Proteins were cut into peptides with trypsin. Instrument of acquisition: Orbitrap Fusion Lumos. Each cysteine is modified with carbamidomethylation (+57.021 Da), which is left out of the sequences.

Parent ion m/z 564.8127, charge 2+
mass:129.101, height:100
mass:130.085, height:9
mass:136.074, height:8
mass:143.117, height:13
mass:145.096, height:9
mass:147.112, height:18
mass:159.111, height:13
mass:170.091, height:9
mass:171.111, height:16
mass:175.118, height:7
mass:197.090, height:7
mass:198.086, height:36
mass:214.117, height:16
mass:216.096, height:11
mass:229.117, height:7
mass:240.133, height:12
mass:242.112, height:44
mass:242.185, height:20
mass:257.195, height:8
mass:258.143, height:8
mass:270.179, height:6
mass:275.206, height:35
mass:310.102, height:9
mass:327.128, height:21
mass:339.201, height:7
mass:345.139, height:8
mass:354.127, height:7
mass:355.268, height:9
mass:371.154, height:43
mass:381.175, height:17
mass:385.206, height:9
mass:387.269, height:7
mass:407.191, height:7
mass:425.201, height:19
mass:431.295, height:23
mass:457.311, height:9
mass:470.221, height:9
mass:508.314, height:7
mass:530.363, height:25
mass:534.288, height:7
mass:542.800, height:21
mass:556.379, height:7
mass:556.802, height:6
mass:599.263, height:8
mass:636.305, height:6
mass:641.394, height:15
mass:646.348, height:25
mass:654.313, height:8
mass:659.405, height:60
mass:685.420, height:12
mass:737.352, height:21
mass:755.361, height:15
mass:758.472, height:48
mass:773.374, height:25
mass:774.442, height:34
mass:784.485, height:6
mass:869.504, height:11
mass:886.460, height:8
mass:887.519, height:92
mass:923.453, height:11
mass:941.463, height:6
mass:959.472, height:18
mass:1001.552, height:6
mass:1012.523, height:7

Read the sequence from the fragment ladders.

For precursor m/z 564.8127 and charge 2+: neutral mass 1127.611 Da.

y series, C-terminal end first, starting from the mass of water plus a proton (19.018):
y1 147.112: +128.094 = K
y2 275.206: +128.094 = K
y? 431.295: +156.089 = perhaps R, or G + V (order unknown)
y? 530.363: +99.068 = V
y? 659.405: +129.042 = E
y? 758.472: +99.067 = V
y? 887.519: +129.047 = E
y? 1001.552: +114.033 = N
Interval from the last y ion to the full peptide (MH+): 127.07 = T with the terminal +26.02

b series, reading in from the N-terminus, initial value a proton (1.007):
b? 242.112: +241.105 = unidentified residues
b? 371.154: +129.042 = E
b? 470.221: +99.067 = V
b? 599.263: +129.042 = E

These singly charged ions give only part of the sequence: [Delta:H(2)C(2)]-TNEVEV[156.089 Da]KK.

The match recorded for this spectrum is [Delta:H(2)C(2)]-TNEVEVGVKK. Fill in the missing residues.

Gap 156.089 -> GV (156.090)
Its calculated mass is 1127.619 Da, and the precursor gives 1127.611.

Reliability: fairly high
Fragment matches: 129.101 -> y1-H2O, 130.085 -> y1-NH3, 147.112 -> y1, 214.117 -> a2, 229.117 -> internal EV, 242.112 -> b2, 257.195 -> y2-H2O, 275.206 -> y2, 354.127 -> b3-NH3, 371.154 -> b3, 385.206 -> internal VEVG, 431.295 -> y4, 470.221 -> b4, 530.363 -> y5, 599.263 -> b5, 641.394 -> y6-H2O, 659.405 -> y6, 758.472 -> y7, 869.504 -> y8-H2O, 887.519 -> y8, 1001.552 -> y9